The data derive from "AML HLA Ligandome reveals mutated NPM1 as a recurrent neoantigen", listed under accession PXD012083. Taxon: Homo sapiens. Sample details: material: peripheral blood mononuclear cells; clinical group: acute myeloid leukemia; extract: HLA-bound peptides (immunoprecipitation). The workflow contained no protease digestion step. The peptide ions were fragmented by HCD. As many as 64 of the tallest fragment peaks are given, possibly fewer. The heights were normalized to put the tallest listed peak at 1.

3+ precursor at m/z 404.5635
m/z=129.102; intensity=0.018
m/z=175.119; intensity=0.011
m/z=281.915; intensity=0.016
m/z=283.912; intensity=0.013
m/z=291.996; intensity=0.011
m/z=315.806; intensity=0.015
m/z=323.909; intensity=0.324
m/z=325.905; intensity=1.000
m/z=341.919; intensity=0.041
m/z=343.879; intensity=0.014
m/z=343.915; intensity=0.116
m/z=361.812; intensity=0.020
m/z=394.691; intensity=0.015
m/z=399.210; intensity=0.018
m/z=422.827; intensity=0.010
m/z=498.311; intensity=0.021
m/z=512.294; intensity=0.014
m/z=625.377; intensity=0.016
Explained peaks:
175.119  y1
399.210  y3
512.294  y4
625.377  y5
Proposed peptide: DTLEKLISHR (high, 90%)
Calculated monoisotopic mass: 1210.6670 Da
Intensity explained: 4%
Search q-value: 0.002
Species: Homo sapiens
Measured neutral mass: 1210.669 Da
Residues the ladder does not order: D1-K5, S8-H9